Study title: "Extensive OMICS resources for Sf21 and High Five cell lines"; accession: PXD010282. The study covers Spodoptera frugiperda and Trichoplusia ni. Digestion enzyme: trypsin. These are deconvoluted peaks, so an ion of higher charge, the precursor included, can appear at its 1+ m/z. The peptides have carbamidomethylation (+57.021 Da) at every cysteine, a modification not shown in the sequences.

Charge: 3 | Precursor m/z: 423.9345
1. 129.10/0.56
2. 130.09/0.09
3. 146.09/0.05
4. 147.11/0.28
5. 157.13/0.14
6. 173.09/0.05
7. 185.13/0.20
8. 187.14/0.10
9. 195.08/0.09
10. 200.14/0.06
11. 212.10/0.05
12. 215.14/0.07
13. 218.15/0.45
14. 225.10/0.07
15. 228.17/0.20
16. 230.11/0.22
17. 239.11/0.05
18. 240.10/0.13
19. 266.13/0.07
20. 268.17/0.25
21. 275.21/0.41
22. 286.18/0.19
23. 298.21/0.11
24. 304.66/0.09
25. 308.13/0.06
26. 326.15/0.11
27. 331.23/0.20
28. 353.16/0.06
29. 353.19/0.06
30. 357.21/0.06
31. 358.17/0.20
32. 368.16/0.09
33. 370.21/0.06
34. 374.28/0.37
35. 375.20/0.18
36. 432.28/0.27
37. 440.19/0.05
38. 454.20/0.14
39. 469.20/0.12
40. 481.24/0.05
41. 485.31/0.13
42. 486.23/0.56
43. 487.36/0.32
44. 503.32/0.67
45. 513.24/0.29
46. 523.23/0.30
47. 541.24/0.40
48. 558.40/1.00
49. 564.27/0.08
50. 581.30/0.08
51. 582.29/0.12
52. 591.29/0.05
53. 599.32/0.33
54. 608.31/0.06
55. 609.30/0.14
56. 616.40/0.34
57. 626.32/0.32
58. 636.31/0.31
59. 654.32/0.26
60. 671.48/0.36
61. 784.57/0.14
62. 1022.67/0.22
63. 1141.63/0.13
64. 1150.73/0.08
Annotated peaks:
147.11: y1 +K
275.21: y2 +K
374.28: y3 +V
487.36: y4 +I
558.40: y5 +A
671.48: y6 +L
784.57: y7 +L
230.11: b2 +TQ
358.17: b3 +Q
486.23: b4 +Q
599.32: b5 +L
129.10: y1-18
130.09: y1-17
212.10: b2-18
469.20: b4-17
581.30: b5-18
582.29: b5-17
298.21: int(LLA)
370.21: int(QQL)
Top candidate: TQQQLLAIVKK
Certainty: 99%
Next best: none
Elemental formula: C57H104N16O16; Calculated mass: 1268.7816 Da; Matched intensity: 42%; Bond coverage: 9 of 10; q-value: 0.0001; From protein: S-adenosylmethionine synthase (LOC113500928, A0A7E5WAK9); Residues: 349-359; Organism: Trichoplusia ni; Neutral mass: 1268.782 Da; Stretches of unproven order: T1-Q2